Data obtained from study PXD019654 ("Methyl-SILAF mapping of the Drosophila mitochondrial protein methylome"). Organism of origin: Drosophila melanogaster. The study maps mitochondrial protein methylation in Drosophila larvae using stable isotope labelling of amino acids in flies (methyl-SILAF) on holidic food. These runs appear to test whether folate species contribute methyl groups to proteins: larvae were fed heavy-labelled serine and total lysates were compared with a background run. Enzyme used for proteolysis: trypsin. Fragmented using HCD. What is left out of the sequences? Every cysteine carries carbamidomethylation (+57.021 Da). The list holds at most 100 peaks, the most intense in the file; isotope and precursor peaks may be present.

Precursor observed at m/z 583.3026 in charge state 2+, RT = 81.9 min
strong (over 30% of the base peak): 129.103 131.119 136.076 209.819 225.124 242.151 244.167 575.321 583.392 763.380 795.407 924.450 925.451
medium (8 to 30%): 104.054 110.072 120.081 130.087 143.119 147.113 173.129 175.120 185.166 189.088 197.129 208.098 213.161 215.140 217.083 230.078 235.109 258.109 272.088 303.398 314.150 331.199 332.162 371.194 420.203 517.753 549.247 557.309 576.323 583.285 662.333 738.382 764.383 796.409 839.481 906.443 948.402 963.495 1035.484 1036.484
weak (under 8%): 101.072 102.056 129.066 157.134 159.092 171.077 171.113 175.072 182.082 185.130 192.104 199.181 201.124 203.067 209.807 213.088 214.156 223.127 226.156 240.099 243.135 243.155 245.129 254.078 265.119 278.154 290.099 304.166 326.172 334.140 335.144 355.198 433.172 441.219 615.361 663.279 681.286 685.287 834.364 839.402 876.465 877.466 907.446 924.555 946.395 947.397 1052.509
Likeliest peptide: LQEGYPFSPK
ID confidence: 0.99
Modifications: none
Calculated mass: 1164.5815 Da
Cleavages seen: 8 of 9
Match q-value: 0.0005
From protein: asparagine--tRNA ligase (AsnRS-m, Q7JZR5)
Organism: Drosophila melanogaster
Fragment ions: 147.113 = y1, 244.167 = y2, 331.199 = y3, 575.321 = y5, 738.382 = y6, 795.407 = y7, 924.450 = y8, 1052.509 = y9, 242.151 = b2, 371.194 = b3, 129.103 = y1-H2O, 130.087 = y1-NH3, 226.156 = y2-H2O, 557.309 = y5-H2O, 906.443 = y8-H2O, 1035.484 = y9-NH3, 517.753 = y9-H2O++, 225.124 = b2-NH3, 214.156 = a2, 235.109 = internal-FS, 240.099 = internal-QE-H2O, 245.129 = internal-PF, 258.109 = internal-QE, 314.150 = internal-PFS-H2O, 332.162 = internal-PFS, 101.072 = Q immonium, 102.056 = E immonium, 120.081 = F immonium, 136.076 = Y immonium, 243.155 = b2 isotope, 576.323 = y5 isotope, 796.409 = y7 isotope, 907.446 = y8-H2O isotope, 925.451 = y8 isotope, 1036.484 = y9-NH3 isotope